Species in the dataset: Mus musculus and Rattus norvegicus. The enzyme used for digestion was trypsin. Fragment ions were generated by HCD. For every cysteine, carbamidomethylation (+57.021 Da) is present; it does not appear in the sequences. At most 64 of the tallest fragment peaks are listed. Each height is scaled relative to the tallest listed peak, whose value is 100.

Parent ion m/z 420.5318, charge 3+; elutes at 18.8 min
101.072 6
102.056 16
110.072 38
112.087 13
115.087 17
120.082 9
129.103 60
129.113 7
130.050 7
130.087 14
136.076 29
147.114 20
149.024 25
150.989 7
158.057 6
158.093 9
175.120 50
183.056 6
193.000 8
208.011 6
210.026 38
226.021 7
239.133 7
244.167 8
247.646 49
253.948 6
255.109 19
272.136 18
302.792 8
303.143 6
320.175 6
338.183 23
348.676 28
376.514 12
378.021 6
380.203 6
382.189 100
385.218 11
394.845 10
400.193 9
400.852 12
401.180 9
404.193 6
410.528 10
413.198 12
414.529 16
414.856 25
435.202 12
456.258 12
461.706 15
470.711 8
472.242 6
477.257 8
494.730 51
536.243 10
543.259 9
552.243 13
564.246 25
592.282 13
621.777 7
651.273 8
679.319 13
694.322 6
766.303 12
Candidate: DRYESDRYR (99%)
Modified residues: none; Chemical formula: C52H78N18O19; Theoretical neutral mass: 1258.5691 Da; Explained intensity: 56%; Bond coverage: 8 of 8; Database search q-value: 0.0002
Peak identities: 175.120 y1 +R; 338.183 y2 +Y; 247.646 y3++ +R; 348.676 y5++ +SD; 413.198 y6++ +E; 494.730 y7++ +Y; 382.189 y8+++ +R; 272.136 b2 +DR; 435.202 b3 +Y; 564.246 b4 +E; 651.273 b5 +S; 766.303 b6 +D; 461.706 b7++ +R; 158.093 y1-NH3; 320.175 y2-H2O; 477.257 y3-NH3; 239.133 y3-NH3++; 592.282 y4-NH3; 679.319 y5-NH3; 404.193 y6-H2O++; 255.109 b2-NH3; 414.529 parent-H2O+++; 414.856 parent-NH3+++; 102.056 Imm-E; 112.087 Imm-R-NH3; 129.113 Imm-R; 136.076 Imm-Y